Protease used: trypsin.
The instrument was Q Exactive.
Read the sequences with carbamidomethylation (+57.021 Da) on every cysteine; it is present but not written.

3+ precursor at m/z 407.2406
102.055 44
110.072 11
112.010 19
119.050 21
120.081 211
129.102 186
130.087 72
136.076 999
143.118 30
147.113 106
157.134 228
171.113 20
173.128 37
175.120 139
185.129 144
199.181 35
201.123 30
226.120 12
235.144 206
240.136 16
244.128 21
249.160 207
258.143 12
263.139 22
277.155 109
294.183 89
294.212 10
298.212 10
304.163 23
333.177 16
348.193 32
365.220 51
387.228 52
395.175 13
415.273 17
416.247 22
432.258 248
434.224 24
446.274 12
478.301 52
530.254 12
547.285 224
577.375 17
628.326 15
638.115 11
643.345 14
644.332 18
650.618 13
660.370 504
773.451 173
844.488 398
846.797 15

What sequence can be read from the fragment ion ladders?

The precursor at m/z 407.2406, charge 3+, has a neutral mass of 1218.700 Da.

y series | from C-terminus | start H2O + H+ (19.018):
y1 175.120: +156.102 = R
y2 304.163: +129.043 = E
y3 432.258: +128.095 = K
y4 547.285: +115.027 = D
y5 660.370: +113.085 = L/I
y6 773.451: +113.081 = L/I
y7 844.488: +71.037 = A
Subtracting the last y ion from MH+: 375.22 = a stretch that the mass alone does not identify

Result: [375.22 Da]ALLDKER, incomplete where a mass is shown. I and L are not distinguished.

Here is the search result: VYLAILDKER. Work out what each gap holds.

375.22: VYL, 375.216 by calculation
Its calculated mass is 1218.697 Da, and the precursor gives 1218.700.

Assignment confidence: almost certain, 99%
Peak labels: 136.076 is Y immonium | 660.370 is y5+ | 844.488 is y7+ | 432.258 is y3+ | 157.134 is LA-CO internal | 547.285 is y4+ | 249.160 is YL-CO internal | 235.144 is a2+ | 773.451 is y6+ | 185.129 is LA internal | 175.120 is y1+ | 277.155 is YL internal | 387.228 is y6++ | 102.055 is E immonium | 348.193 is YLA internal | 304.163 is y2+ | 263.139 is b2+ | 244.128 is DK internal | 643.345 is y5-NH3+ | 530.254 is y4-NH3+ | 298.212 is LAI internal